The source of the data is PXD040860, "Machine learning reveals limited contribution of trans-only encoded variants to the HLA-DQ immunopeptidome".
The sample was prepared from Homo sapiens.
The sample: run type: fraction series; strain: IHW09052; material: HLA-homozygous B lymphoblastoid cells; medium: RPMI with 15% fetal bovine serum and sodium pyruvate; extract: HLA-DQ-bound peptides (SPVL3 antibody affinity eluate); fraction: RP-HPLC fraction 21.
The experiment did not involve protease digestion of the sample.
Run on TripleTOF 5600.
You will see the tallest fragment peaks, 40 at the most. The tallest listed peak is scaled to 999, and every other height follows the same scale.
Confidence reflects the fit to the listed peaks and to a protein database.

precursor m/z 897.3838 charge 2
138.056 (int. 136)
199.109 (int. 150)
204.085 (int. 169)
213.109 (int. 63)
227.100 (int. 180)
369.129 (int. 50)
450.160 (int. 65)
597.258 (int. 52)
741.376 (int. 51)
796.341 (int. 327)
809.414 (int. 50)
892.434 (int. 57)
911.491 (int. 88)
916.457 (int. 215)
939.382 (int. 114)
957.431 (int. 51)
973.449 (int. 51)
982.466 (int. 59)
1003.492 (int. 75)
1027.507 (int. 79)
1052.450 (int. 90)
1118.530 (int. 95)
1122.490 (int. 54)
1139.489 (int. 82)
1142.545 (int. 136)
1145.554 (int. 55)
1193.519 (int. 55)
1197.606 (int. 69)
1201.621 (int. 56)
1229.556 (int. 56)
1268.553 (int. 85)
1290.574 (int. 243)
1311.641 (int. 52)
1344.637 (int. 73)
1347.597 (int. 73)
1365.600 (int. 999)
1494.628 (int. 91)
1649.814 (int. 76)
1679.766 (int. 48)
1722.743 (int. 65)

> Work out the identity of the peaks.
y9 939.382 | y10 +L 1052.450 | y11 +S 1139.489 | y12 +E 1268.553 | y13 +P 1365.600 | y14 +E 1494.628 | y15²⁺ +P 796.341 | y16 +M 1722.743 | b12 1344.637 | y11-NH3 1122.490 | y13-H2O 1347.597

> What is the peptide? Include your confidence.
AMPEPESLRAFDSDGDG
Estimated confidence: 0.99

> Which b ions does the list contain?
b12.

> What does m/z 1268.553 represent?
The ion observed at m/z 1268.553 is y12. It represents the last 12 residues (ESLRAFDSDGDG), charge 1+.